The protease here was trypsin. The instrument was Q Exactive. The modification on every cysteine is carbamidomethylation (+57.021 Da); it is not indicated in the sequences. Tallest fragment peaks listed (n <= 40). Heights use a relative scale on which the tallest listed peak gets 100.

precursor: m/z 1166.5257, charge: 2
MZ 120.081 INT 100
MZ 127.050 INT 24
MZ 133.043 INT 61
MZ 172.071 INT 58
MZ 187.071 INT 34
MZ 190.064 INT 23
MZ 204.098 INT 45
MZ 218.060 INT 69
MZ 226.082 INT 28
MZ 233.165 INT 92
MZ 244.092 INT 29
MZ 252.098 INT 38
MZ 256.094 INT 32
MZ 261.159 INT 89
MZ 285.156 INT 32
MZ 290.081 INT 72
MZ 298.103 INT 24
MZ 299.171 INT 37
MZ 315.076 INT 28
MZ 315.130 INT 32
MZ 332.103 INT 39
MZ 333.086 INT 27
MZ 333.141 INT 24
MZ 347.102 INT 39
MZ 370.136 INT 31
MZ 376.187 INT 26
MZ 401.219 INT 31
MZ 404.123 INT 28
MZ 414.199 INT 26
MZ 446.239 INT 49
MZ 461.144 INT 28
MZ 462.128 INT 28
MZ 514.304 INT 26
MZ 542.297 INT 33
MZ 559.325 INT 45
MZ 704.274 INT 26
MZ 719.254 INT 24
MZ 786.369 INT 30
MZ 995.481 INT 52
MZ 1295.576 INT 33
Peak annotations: [(120.081, "imm F"), (133.043, "imm C(cam)"), (187.071, "y2-NH3"), (204.098, "y2"), (233.165, "a2"), (261.159, "b2"), (285.156, "internal-LNG"), (299.171, "internal-LAN"), (315.130, "y3-H2O"), (332.103, "internal-NGC"), (333.141, "y3"), (347.102, "internal-GCE"), (376.187, "internal-DIF"), (404.123, "internal-CEN"), (414.199, "internal-ANLD"), (446.239, "b4"), (461.144, "internal-NGCE"), (542.297, "b5-NH3"), (559.325, "b5"), (786.369, "b7-NH3"), (1295.576, "b11")]
Possible peptides:
1. FLANLDEFTEDIFLNGCENA, strong
Mods: only the fixed ones
Calculated monoisotopic mass: 2331.0365 Da
Mass error: +0.1 ppm
Bonds covered: 6 of 19
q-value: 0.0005
Stretches of unproven order: F1-L2, A3-N4, D6-D11, I12-C17, N19-A20